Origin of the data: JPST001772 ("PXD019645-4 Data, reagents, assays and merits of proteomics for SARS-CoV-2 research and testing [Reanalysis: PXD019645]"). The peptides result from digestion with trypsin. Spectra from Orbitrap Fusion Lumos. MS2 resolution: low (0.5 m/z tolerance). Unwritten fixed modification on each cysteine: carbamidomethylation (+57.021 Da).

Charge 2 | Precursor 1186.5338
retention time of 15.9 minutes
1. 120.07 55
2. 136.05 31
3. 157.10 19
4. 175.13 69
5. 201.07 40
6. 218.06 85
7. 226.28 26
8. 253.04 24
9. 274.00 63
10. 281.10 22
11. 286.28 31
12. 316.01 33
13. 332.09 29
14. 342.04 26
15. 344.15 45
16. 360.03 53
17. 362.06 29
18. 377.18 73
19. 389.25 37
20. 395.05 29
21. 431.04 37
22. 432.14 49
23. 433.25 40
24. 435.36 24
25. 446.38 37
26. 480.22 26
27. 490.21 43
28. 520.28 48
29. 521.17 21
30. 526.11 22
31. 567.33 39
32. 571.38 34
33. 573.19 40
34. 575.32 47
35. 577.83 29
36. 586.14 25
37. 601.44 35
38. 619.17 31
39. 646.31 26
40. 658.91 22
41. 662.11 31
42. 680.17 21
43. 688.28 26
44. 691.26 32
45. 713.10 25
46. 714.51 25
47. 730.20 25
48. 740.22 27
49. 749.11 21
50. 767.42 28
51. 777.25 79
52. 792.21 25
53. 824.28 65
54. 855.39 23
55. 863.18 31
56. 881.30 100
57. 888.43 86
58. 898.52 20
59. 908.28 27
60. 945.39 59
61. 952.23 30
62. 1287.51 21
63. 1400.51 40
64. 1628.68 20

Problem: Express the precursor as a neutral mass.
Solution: 2371.053 Da. Working: subtract the proton mass 1.00728 from the m/z, then multiply by 2.

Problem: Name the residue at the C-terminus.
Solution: Arginine, written R.

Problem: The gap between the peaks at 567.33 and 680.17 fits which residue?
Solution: A gap of 112.84 fits leucine or isoleucine (L/I), residue mass 113.08.

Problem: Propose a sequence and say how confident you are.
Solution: GCFSDLDLIDNLGPAM[Oxidation]M[Oxidation]LSDR
Confidence: 99%

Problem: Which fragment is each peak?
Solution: 218.06: b2; 777.25: b7-H2O; 377.18: y3; 175.13: y1; 120.07: imm F; 490.21: y4; 567.33: b5; 767.42: a7 or y6-NH3; 908.28: b8; 855.39: y7; 680.17: b6; 157.10: y1-H2O

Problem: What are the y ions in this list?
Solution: y1, y3, y4 and y7.

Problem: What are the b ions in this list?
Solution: b2, b5, b6 and b8.

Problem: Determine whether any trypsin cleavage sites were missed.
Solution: The peptide contains none.